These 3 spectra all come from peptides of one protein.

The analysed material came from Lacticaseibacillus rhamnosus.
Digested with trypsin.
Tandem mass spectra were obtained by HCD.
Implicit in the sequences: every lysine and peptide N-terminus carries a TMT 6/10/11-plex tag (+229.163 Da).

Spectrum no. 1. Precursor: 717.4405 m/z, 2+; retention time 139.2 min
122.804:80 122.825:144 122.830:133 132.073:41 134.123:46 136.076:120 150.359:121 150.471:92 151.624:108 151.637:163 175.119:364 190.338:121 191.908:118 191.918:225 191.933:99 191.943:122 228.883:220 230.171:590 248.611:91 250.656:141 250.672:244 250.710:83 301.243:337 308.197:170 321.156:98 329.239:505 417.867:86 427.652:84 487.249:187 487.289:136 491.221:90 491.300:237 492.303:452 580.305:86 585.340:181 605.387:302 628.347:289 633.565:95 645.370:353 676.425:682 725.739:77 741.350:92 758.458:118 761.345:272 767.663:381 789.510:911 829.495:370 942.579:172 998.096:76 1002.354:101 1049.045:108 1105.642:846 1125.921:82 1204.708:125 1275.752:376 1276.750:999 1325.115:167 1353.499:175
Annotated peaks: 175.119 = y1 | 645.370 = y5 | 758.458 = y6 | 829.495 = y7 | 942.579 = y8 | 1105.642 = y9 | 329.239 = b1 | 492.303 = b2 | 605.387 = b3 | 676.425 = b4 | 789.510 = b5 | 321.156 = y2-NH3 | 628.347 = y5-NH3 | 301.243 = a1 | 308.197 = int LPP | 136.076 = imm. Y | 230.171 = intact tag
Top hit: VYIALPPLYR 99%

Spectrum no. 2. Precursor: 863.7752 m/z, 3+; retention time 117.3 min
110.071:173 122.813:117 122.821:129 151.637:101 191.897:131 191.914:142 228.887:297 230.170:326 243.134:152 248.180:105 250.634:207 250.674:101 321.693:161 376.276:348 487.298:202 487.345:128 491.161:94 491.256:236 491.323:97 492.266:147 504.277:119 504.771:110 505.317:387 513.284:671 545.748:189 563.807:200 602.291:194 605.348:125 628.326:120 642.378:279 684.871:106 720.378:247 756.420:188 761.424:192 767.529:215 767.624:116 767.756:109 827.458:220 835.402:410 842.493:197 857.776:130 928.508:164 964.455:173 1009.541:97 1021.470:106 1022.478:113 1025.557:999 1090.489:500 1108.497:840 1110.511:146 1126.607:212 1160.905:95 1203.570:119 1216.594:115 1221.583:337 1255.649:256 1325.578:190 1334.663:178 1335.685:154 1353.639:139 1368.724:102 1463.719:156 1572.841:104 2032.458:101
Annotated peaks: 376.276 = y1 | 505.317 = y2 | 642.378 = y3 | 321.693 = y3^2+ | 756.420 = y4 | 827.458 = y5 | 928.508 = y6 | 1025.557 = y7 | 513.284 = y7^2+ | 1126.607 = y8 | 563.807 = y8^2+ | 1255.649 = y9 | 628.326 = y9^2+ | 1368.724 = y10 | 684.871 = y10^2+ | 492.266 = b2 | 605.348 = b3 | 720.378 = b4 | 835.402 = b5 | 964.455 = b6 | 1021.470 = b7 | 1108.497 = b8 | 1221.583 = b9 | 1334.663 = b10 | 1463.719 = b11 | 504.277 = y7-H2O^2+ | 504.771 = y7-NH3^2+ | 1090.489 = b8-H2O | 1203.570 = b9-H2O | 857.776 = parent-H2O^3+ | 243.134 = int LE | 110.071 = imm. H | 230.170 = intact tag | 1022.478 = b7 M+1
Top hit: FDLDDEGSILETPTANHEK 99%

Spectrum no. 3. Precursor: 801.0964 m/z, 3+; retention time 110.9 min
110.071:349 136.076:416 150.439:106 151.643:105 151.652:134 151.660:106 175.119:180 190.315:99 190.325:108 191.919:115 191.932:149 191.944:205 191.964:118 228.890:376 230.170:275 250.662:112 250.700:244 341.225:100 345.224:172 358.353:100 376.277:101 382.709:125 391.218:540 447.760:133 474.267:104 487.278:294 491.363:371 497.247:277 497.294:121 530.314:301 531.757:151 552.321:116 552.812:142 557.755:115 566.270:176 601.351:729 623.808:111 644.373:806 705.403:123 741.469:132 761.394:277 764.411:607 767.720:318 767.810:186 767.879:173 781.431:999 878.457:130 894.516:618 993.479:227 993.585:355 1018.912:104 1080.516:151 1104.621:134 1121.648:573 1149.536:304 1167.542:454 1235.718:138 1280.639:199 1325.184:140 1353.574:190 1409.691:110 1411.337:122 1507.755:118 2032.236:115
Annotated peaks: 175.119 = y1 | 345.224 = y3 | 474.267 = y4 | 644.373 = y6 | 781.431 = y7 | 391.218 = y7^2+ | 894.516 = y8 | 447.760 = y8^2+ | 993.585 = y9 | 497.294 = y9^2+ | 1121.648 = y10 | 530.314 = b3 | 601.351 = b4 | 764.411 = b5 | 878.457 = b6 | 993.479 = b7 | 1080.516 = b8 | 1167.542 = b9 | 1280.639 = b10 | 1507.755 = b12 | 382.709 = y7-NH3^2+ | 1104.621 = y10-NH3 | 552.321 = y10-H2O^2+ | 552.812 = y10-NH3^2+ | 1149.536 = b9-H2O | 110.071 = imm. H | 136.076 = imm. Y | 230.170 = intact tag
Top hit: ATQAYNDSSIQVLHGLEAVR 99%

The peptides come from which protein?
DNA topoisomerase 4 subunit B (parE, A0AAX0K289).

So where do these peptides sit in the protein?
ATQAYNDSSIQVLHGLEAVR (4-23), VYIALPPLYR (531-540), FDLDDEGSILETPTANHEK (635-653).

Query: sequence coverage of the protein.
49 of the 670 residues, or 7%.